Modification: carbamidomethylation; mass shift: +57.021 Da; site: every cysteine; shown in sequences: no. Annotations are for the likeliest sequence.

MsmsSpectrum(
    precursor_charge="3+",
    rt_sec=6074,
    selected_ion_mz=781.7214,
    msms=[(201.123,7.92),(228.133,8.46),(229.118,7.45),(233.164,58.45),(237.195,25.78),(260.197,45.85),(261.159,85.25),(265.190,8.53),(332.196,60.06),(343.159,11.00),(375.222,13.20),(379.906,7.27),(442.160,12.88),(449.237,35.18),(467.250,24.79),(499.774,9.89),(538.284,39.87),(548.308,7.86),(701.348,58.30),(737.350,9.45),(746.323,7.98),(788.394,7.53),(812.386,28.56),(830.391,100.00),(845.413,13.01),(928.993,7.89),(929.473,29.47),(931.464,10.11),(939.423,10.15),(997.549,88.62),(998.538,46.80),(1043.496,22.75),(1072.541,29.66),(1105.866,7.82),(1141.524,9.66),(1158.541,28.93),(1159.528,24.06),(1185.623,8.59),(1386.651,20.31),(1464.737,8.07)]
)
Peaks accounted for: y6 830.391; b2 261.159; b3 332.196; a2 233.164; y5 701.348; y2 260.197; y4 538.284; b12 1072.541; y9 1158.541; y6-H2O 812.386; y8 1043.496; y3 375.222; b9 845.413; int. YYD 442.160; int. LDN 343.159; b13 1185.623; int. AVG 228.133; int. LD-CO 201.123; b8 788.394; int. LD 229.118
Candidates: {"IFAVGGQN(deam)GLGGLDNVEYYDIK": "90%", "IFAVGGQ(deam)NGLGGLDNVEYYDIK": "10%"}
The doubt is over which residue is modified.
Chemical formula: C106H159N25O35
Error: -0.3 ppm
Explained intensity: 62%
Bonds covered: 12 of 21
Taxon: Homo sapiens
Order not fixed by the main ion series: I1-F2, V4-N8, L10-G12, N15-V16, I21-K22

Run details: Material from Homo sapiens was analysed. Sample conditions: method: label-free. Enzyme: trypsin. Fragmentation was done with HCD.